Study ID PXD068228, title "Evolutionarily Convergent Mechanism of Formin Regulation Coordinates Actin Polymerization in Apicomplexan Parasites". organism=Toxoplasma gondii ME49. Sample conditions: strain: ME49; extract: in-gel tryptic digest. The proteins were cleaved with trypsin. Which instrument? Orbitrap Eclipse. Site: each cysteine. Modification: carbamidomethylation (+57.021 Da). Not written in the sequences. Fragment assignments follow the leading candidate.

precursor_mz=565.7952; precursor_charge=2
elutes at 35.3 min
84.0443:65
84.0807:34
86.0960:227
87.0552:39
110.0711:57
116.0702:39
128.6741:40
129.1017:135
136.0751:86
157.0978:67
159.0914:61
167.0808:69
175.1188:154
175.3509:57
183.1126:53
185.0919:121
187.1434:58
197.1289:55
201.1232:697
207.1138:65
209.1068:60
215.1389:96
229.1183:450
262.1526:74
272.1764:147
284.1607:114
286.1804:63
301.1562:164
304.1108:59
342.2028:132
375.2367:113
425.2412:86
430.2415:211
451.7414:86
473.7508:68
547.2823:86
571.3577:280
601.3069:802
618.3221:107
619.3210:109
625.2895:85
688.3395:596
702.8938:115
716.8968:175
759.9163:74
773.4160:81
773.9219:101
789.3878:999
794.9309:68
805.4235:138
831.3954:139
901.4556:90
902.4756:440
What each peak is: 789.39 y_8, 601.31 y_6, 201.12 a_2, 688.34 y_7, 229.12 b_2, 902.48 y_9, 86.10 imm(L/I), 301.16 y_6^2, 175.12 y_1, 342.20 b_3, 185.09 int SP, 215.14 int LT, 451.74 y_9^2, 425.24 b_4-18, 167.08 int SP-18, 157.10 int SP-28, 187.14 int LT-28, 197.13 int LT-18, 87.06 imm(N)
Proposed peptides:
#1 DLLTSPSGANR 99%
Calculated monoisotopic mass: 1129.5728 Da
Error: +2.7 ppm
Share of listed intensity explained: 62%
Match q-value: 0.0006
Source protein: Uncharacterized protein (TGME49_313480, S8ERD7)
Neutral mass: 1129.576 Da